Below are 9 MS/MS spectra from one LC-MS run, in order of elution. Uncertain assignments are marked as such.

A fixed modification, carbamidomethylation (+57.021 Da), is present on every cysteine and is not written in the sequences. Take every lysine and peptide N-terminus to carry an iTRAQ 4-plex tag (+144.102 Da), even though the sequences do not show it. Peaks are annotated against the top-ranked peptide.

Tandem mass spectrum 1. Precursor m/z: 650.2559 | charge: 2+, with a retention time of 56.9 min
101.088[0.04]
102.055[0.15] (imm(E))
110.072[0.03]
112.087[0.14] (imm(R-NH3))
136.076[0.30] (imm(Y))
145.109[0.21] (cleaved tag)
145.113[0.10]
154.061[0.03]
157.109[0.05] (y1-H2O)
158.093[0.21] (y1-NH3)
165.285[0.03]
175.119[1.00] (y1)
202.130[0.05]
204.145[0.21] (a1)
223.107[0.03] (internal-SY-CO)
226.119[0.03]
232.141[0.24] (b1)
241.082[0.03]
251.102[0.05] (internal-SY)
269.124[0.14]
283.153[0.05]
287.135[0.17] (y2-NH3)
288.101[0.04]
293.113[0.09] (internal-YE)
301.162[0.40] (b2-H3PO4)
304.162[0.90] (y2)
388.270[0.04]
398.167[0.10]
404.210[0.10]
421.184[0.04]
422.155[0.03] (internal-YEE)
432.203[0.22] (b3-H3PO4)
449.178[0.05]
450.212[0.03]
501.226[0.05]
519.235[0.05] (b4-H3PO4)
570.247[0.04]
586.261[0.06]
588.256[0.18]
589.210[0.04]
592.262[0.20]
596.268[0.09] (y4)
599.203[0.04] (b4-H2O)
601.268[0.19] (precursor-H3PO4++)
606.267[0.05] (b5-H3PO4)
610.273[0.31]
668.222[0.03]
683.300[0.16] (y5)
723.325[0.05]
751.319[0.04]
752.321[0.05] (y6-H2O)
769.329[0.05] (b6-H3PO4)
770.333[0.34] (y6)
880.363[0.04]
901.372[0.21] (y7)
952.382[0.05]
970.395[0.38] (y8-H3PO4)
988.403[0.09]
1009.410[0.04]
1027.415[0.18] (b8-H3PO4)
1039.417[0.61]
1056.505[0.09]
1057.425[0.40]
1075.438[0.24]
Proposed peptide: SS(+79.97)MSSYEER (0.90); alternatively S(+79.97)SMSSYEER (0.05)
Calculated monoisotopic mass: 1298.4972 Da; Protein: Fasciculation and elongation protein zeta-2 (Fez2, Q6TYB5); Species: Mus musculus

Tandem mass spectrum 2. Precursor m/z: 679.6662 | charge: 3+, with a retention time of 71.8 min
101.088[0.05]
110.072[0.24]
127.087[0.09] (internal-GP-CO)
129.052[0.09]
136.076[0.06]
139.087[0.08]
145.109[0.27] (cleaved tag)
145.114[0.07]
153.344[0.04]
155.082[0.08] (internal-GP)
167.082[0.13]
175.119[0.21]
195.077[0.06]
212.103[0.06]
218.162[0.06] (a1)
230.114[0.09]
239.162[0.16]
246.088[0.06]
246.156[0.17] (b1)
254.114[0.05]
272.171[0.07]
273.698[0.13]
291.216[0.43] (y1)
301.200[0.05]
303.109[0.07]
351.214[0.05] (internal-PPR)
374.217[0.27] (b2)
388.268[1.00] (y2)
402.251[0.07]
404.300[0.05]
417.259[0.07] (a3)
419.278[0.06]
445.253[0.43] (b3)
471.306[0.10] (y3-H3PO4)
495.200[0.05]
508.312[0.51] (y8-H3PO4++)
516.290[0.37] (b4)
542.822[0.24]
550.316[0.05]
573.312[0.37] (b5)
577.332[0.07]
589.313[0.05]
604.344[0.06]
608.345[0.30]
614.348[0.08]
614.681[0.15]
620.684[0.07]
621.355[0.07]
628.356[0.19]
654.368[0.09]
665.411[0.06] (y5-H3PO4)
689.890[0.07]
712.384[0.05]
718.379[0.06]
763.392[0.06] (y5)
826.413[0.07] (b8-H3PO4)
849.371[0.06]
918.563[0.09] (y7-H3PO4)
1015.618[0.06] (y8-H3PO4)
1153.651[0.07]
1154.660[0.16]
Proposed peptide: TQAAGPSS(+79.97)PPRPPT(+79.97)PK (0.85); alternatively TQAAGPS(+79.97)SPPRPPT(+79.97)PK (0.10)
Calculated monoisotopic mass: 2035.9737 Da; Protein: DNA repair protein XRCC1 (Xrcc1, Q60596); Species: Mus musculus

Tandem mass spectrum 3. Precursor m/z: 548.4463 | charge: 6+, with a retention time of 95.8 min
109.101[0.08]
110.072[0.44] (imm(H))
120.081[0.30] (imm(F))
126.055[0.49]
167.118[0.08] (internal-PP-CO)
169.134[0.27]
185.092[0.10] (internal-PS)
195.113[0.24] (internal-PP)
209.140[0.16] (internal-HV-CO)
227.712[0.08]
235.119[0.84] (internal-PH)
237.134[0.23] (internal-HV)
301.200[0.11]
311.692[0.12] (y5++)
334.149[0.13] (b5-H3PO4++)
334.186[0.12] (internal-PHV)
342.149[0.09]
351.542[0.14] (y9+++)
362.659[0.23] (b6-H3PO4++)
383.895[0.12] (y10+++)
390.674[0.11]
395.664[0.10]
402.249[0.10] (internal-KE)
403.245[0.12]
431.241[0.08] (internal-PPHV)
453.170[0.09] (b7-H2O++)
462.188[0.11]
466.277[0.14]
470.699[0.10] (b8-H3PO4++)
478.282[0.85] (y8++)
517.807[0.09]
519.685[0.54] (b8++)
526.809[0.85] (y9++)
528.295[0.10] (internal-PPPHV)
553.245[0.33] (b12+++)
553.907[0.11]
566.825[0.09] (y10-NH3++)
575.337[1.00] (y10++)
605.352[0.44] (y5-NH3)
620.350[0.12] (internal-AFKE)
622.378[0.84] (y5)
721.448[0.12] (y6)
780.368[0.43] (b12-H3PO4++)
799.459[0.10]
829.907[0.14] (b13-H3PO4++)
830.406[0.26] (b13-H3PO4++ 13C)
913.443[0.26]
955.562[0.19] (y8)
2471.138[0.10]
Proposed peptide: S(+79.97)HSDNGTDAFKEVPSPVPPPHVPPRPR (0.60); alternatively SHS(+79.97)DNGTDAFKEVPSPVPPPHVPPRPR (0.30)
Protein: Sorbin and SH3 domain-containing protein 2 (Sorbs2, Q3UTJ2); Species: Mus musculus

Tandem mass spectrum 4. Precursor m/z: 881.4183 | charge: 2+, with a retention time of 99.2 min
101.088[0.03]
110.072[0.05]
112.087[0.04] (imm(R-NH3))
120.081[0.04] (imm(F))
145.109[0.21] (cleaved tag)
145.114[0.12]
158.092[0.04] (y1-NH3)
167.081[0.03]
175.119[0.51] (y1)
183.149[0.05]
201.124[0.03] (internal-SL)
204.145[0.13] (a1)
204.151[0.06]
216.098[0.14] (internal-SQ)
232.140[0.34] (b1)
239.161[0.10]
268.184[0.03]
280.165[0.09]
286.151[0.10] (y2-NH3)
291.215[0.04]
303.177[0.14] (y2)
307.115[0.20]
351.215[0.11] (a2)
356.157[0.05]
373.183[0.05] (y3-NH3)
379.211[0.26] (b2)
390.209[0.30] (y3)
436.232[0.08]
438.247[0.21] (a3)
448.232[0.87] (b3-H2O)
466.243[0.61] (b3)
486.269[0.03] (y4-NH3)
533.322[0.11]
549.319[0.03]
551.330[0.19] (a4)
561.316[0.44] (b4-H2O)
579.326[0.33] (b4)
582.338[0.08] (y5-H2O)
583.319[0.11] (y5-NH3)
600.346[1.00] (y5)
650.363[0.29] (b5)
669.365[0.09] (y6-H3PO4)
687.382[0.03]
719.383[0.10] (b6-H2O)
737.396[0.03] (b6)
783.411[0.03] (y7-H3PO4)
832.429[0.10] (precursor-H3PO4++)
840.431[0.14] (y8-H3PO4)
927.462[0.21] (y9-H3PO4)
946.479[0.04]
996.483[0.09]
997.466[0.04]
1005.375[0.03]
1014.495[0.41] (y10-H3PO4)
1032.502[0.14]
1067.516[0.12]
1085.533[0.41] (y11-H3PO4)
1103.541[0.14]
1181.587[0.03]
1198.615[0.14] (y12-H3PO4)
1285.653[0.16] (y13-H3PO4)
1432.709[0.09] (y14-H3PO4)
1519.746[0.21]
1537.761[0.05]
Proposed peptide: SFSLASSGNS(+79.97)PISQR (0.99)
Calculated monoisotopic mass: 1760.8216 Da; Protein: Oxysterol-binding protein-related protein 11 (Osbpl11, Q8CI95); Species: Mus musculus

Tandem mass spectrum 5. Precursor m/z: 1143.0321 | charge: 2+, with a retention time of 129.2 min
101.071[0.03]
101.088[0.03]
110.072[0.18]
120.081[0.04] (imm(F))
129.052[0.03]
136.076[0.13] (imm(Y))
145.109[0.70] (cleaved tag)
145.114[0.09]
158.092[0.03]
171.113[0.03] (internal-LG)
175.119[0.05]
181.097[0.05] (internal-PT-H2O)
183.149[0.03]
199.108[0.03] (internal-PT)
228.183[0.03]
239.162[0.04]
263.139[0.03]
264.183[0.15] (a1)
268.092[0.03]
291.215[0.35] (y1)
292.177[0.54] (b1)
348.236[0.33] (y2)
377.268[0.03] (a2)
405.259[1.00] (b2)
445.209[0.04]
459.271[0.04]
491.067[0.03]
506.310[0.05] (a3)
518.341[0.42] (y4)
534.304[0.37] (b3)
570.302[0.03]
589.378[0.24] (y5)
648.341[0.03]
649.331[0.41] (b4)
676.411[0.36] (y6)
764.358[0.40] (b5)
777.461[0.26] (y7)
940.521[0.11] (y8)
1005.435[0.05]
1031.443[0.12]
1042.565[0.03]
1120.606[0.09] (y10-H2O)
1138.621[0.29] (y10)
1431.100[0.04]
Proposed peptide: FLEDDTS(+79.97)DPTYTSALGGK (0.65); alternatively FLEDDT(+79.97)SDPTYTSALGGK (0.35)
Protein: Ephrin type-B receptor 2 (Ephb2, P54763); Species: Mus musculus

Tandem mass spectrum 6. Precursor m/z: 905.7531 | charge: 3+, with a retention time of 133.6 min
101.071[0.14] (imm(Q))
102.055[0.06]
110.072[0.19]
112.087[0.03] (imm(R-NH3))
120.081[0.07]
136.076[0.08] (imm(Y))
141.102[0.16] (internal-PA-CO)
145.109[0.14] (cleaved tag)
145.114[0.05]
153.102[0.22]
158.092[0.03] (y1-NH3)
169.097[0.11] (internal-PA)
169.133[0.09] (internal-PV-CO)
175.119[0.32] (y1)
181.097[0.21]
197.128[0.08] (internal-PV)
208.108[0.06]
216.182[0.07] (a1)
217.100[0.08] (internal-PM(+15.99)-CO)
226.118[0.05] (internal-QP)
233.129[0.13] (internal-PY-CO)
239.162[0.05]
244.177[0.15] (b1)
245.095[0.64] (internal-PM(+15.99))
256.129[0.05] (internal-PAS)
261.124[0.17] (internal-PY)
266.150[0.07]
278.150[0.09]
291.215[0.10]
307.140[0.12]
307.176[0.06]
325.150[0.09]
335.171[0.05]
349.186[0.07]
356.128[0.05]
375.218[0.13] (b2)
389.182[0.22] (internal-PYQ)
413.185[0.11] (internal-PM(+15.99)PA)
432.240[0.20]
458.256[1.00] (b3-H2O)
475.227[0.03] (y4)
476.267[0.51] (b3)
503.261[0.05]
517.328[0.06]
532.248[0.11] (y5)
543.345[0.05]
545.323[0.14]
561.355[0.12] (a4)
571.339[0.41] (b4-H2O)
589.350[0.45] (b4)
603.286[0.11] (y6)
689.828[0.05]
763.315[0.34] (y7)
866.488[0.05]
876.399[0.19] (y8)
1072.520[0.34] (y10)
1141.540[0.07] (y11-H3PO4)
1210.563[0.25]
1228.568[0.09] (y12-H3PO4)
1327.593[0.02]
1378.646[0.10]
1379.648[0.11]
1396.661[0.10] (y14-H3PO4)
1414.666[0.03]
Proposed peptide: VMTIPYQPM(+15.99)PASS(+79.97)PVICAGGQDR (0.90)
Calculated monoisotopic mass: 2714.2389 Da; Protein: Poly(rC)-binding protein 1 (Pcbp1, P60335); Species: Mus musculus

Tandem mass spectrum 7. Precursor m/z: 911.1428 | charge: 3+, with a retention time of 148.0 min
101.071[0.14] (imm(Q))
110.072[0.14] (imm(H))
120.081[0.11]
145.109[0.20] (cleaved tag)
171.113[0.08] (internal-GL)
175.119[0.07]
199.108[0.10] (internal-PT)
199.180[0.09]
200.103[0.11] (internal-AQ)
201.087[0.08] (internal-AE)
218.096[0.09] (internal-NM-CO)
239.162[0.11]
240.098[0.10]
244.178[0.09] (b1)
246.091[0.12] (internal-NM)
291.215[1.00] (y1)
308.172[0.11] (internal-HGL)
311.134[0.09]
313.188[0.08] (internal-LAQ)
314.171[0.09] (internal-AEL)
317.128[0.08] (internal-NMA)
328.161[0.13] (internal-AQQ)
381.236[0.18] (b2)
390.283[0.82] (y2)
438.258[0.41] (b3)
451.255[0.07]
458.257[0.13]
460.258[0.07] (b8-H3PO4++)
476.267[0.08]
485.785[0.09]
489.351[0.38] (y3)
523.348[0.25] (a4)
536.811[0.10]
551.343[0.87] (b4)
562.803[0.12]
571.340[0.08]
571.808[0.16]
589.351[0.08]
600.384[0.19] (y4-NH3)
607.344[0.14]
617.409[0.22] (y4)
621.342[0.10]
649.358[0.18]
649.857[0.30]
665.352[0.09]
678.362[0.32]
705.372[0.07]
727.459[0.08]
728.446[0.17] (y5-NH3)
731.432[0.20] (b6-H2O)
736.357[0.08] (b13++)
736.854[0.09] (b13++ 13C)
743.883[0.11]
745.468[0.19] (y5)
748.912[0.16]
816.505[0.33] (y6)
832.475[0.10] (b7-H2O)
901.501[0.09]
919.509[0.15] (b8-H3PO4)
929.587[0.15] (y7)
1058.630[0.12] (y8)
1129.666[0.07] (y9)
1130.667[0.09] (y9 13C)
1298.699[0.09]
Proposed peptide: VHGLPTTS(+79.97)PSGVNMAELAQQVVK (0.70); alternatively VHGLPTT(+79.97)SPSGVNMAELAQQVVK (0.15); alternatively VHGLPT(+79.97)TSPSGVNMAELAQQVVK (0.10)
Protein: Transcription factor EB (Tfeb, Q9R210); Species: Mus musculus

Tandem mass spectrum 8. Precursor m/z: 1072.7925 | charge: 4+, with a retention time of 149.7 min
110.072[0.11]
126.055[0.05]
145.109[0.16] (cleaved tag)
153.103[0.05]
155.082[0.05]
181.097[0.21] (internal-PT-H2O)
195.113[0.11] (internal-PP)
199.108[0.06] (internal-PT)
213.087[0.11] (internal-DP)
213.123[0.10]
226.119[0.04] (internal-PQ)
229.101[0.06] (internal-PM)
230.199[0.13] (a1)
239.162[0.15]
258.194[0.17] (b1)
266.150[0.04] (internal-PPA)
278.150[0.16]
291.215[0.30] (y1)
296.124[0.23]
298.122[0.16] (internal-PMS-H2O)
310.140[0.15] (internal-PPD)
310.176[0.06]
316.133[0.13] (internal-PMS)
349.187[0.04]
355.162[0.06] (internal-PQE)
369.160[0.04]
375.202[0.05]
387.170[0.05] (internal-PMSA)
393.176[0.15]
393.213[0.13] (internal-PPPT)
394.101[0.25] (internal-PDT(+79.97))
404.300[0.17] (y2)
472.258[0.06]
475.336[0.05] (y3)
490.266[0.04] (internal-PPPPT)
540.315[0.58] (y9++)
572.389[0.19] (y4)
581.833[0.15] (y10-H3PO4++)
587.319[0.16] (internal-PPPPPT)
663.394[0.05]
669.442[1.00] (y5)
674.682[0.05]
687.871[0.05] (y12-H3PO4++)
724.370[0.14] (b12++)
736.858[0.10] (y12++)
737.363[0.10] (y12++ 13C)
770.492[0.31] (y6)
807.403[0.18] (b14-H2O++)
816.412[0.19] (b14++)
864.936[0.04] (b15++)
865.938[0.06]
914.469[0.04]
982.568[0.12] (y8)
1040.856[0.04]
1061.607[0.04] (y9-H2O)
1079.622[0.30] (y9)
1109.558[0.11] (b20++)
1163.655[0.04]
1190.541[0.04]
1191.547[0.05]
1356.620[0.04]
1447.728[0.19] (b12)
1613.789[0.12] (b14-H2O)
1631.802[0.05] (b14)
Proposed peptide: IPQEPRPSPEGDPSPPPPPTPMSALVPDT(+79.97)PPDTPPALK (0.90)
Calculated monoisotopic mass: 4287.1418 Da; Protein: MAP7 domain-containing protein 1 (Map7d1, A2AJI0); Species: Mus musculus

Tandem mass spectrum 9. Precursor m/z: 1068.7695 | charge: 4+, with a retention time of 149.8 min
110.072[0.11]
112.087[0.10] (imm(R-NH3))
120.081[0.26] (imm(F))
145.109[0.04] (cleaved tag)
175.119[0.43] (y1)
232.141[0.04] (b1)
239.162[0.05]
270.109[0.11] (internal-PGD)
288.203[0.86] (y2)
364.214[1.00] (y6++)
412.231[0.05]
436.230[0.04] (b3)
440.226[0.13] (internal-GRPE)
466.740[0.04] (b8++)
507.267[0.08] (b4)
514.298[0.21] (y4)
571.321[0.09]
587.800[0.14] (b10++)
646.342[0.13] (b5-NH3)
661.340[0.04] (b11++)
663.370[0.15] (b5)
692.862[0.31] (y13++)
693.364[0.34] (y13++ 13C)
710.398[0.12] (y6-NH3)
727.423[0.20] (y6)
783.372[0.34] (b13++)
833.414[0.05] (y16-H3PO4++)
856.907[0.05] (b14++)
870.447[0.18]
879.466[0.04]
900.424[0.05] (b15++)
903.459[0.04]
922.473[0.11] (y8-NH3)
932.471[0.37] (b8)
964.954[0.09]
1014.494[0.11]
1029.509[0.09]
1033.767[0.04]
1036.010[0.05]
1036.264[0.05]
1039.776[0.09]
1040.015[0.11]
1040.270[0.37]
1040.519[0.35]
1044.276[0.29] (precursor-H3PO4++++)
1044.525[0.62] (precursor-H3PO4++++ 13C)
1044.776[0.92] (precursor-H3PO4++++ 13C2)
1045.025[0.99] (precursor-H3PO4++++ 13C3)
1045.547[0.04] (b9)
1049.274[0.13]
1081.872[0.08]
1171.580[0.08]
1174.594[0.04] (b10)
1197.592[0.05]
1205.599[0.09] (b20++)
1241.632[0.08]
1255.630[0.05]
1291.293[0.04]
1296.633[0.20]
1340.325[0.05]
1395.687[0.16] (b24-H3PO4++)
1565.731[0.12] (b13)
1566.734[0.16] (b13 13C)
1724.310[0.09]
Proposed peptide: SGFARPGDLEFEDFSQVINRVPS(+79.97)DSSLGTPDGRPELR (0.95)
Calculated monoisotopic mass: 4271.0406 Da; Protein: Cdc42-interacting protein 4 (Trip10, Q8CJ53); Species: Mus musculus

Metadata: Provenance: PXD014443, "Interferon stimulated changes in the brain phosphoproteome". Sample organism: Mus musculus. Urea/thiourea lysis, reduction/alkylation, trypsin digestion, 4-plex iTRAQ labelling, phosphopeptide enrichment into single, multi and non-phosphorylated pools, offline HILIC fractionation (10 fractions), DDA on Q Exactive Plus. Sample conditions: material: primary astrocytes; extract: singly phosphorylated peptides; fraction: 2. Protease: trypsin.